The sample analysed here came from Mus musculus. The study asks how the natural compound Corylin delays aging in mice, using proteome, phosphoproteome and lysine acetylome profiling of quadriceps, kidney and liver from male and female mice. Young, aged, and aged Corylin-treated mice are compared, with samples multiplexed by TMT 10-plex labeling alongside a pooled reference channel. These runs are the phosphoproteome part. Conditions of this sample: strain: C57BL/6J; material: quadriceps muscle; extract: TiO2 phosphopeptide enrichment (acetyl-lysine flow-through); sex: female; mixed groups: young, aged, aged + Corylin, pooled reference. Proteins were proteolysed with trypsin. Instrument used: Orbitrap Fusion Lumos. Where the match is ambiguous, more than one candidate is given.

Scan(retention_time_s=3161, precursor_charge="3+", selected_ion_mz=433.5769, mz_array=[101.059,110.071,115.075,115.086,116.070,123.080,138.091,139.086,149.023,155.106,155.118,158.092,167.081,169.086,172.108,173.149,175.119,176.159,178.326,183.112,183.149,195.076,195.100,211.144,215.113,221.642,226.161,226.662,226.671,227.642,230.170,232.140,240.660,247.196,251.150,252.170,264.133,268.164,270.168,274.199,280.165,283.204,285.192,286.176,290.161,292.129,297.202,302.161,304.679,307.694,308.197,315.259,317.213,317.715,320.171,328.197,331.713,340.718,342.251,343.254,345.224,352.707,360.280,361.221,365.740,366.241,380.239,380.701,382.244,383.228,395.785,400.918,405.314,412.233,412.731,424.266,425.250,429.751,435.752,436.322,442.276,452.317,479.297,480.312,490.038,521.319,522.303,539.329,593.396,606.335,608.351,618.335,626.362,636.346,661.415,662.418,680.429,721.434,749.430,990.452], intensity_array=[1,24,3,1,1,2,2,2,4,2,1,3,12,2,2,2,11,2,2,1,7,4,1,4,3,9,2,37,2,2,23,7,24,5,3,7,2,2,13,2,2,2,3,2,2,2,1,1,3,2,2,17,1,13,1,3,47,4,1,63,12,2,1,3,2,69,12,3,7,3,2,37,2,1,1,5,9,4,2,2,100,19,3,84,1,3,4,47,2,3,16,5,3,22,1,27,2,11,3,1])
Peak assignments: y1 (175.119), y2 (232.140), y3 (345.224), y4 (442.276), y4++ (221.642), y5 (539.329), y5++ (270.168), b1 (343.254), b2 (480.312), b2++ (240.660), b3 (593.396), b3++ (297.202), b4++ (380.701), y1-NH3 (158.092), y2-NH3 (215.113), y3-NH3 (328.197), y4-H2O (424.266), y4-NH3 (425.250), y5-NH3 (522.303), y6-H3PO4 (608.351), y6-H3PO4++ (304.679), y7-H3PO4 (721.434), y7-H3PO4++ (361.221), y8-H3PO4++ (429.751), b4-H3PO4 (662.418), b4-H3PO4++ (331.713), b5-H3PO4++ (380.239), a1 (315.259), a2 (452.317), parent-H3PO4+++ (400.918), internal PL-CO (183.149), internal PL (211.144), internal HL (251.150), internal PLG (268.164), internal PPL (308.197), H immonium (110.071), whole tag (230.170)
Suggested sequence: (+229.16)-LHLS(+79.97)PPLGR, 99%
PTMs: a TMT 6/10/11-plex tag on the N-terminus and phosphorylation on S4; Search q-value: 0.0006; From protein: Microtubule-associated serine/threonine-protein kinase 2 (Mast2, Q60592); Protein positions: 1316-1324; Species: Mus musculus; Observed mass: 1297.709 Da; Order taken from the database: none